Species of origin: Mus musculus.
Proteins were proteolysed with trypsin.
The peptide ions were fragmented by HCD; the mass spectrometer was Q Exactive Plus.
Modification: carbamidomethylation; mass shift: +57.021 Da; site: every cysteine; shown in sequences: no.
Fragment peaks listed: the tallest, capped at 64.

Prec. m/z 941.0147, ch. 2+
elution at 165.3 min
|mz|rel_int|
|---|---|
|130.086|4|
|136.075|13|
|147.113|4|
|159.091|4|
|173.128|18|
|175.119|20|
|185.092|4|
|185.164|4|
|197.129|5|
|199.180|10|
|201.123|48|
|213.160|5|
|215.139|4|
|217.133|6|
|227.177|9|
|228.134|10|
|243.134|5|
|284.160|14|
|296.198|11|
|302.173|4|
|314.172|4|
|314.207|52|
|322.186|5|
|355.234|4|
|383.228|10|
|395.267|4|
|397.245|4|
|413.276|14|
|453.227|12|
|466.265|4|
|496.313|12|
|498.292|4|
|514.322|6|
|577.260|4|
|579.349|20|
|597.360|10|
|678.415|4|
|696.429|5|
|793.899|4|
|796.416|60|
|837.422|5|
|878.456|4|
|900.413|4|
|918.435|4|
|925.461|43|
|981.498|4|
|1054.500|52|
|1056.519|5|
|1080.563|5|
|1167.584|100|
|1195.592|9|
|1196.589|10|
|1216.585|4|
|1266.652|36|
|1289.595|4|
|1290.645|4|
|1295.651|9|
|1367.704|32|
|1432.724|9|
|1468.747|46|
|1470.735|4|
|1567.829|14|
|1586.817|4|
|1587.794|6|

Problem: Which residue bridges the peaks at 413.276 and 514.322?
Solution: A residue mass of 101.048, that of threonine (T), matches the observed gap of 101.046.

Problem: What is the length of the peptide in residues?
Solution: Residue count: 16.

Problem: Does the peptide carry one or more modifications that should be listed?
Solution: None to report.

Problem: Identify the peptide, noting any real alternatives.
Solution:
- SLIVTTVLEEPFVMFR, secure, 99%

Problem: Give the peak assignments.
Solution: a2 = 173.13, y1 = 175.12, IV-CO internal = 185.16, LI-CO internal = 199.18, b2 = 201.12, IV internal = 213.16, LE-CO internal = 215.14, LI internal = 227.18, LE internal = 243.13, VTT-H2O internal = 284.16, b3-H2O = 296.20, VTT internal = 302.17, b3 = 314.21, y2 = 322.19, b4-H2O = 395.27, b4 = 413.28, y3 = 453.23, b5-H2O = 496.31, b5 = 514.32, b6-H2O = 597.36, b7-H2O = 696.43, y6 = 796.42, y7 = 925.46, y8 = 1054.50, y9 = 1167.58, y10 = 1266.65, y11 = 1367.70, y12 = 1468.75, y13 = 1567.83

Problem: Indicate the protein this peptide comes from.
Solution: Glutamate receptor ionotropic, kainate 3 (Grik3, B1AS29), residues 435 to 450.

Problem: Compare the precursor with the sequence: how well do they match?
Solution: Calc. m/z 941.0132, error +1.6 ppm.

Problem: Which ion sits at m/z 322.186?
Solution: m/z 322.186: y2, the last 2 residues (FR), charge 1+.